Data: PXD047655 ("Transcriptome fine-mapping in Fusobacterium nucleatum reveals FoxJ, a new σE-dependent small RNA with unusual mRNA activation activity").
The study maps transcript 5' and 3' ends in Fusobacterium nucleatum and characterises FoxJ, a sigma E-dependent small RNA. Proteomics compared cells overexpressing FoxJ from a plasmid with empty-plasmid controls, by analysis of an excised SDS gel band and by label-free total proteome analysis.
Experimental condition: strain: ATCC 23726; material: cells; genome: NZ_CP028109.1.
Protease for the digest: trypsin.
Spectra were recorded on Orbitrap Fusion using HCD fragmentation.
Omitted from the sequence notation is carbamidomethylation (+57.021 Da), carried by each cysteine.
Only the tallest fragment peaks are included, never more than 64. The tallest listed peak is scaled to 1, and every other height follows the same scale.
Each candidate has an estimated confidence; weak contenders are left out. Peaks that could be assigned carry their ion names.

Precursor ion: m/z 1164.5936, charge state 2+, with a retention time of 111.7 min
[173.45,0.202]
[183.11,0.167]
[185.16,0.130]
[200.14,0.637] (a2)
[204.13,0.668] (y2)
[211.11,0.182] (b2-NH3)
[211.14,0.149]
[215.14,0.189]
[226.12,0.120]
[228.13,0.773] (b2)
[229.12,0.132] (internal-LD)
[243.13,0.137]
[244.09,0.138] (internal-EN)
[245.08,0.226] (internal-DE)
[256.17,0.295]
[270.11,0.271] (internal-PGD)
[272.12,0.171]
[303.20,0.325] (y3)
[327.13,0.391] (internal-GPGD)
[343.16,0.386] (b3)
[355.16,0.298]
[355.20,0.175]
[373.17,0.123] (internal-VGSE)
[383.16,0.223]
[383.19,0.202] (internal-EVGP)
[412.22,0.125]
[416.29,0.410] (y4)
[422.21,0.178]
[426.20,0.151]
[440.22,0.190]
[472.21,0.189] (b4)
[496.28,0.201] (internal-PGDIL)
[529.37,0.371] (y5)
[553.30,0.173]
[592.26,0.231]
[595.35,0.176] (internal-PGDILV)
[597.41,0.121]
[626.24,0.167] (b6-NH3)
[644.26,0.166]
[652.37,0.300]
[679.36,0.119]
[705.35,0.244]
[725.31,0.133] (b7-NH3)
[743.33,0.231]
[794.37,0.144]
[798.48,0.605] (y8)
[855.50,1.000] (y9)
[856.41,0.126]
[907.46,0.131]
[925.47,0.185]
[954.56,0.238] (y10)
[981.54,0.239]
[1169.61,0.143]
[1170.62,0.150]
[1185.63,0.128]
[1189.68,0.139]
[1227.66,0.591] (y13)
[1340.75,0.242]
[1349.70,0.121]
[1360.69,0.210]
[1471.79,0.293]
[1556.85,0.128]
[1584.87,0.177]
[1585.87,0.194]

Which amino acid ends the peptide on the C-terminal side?
The residue is lysine (K).

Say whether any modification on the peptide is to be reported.
Yes, as follows: oxidation on M9.

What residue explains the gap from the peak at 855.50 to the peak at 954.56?
Taking the difference yields 99.06, in agreement with valine (V), residue mass 99.07.

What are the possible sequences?
NLDENGVIM(ox)VGSEVGPGDILVGK - 0.99

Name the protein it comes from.
DNA-directed RNA polymerase subunit beta (rpoB, A0AAX3MB41), residues 815 to 837.

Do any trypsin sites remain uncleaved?
Missed cleavages: none.